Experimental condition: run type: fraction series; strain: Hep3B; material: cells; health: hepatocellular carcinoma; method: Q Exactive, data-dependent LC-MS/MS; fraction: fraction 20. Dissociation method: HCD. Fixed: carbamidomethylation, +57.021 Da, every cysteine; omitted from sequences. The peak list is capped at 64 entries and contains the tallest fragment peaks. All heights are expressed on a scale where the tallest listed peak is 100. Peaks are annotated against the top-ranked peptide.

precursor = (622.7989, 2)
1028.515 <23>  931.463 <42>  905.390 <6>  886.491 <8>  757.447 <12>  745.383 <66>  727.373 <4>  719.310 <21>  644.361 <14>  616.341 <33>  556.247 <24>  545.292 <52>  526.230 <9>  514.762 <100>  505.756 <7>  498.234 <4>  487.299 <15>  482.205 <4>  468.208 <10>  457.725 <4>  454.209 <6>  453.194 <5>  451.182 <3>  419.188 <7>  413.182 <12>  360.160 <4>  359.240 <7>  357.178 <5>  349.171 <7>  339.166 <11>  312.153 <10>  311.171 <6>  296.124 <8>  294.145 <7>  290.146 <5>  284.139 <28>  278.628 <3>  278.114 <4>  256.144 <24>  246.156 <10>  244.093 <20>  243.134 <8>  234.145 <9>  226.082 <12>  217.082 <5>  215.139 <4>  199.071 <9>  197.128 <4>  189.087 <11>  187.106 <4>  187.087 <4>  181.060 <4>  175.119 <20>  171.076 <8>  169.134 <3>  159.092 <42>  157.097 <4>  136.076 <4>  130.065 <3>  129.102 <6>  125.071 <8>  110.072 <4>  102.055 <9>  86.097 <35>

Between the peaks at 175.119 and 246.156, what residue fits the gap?
The two peaks differ by 71.037; this matches alanine (A), residue mass 71.037.

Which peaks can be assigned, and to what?
175.12,y1
246.16,y2
359.24,y3
487.30,y4
616.34,y5
745.38,y6
931.46,y7
1028.52,y8
514.76,y8++
217.08,b2
727.37,y6-H2O
457.73,y7-NH3++
505.76,y8-H2O++
199.07,b2-H2O
296.12,b3-H2O
482.21,b4-H2O
102.06,a1
189.09,a2
256.14,int PW-CO
284.14,int PW
413.18,int PWE
86.10,L/I immonium
159.09,W immonium

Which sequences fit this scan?
ESPWEEQLAR
Certainty: secure
Close rivals: none
Probable second peptide in the scan: ENLELVPVDSK (2+, m/z 621.83): y2 234.15, b2 244.09, y3 349.17, b3 357.18, y5 545.29, y6 644.36, y7 757.45, y8 886.49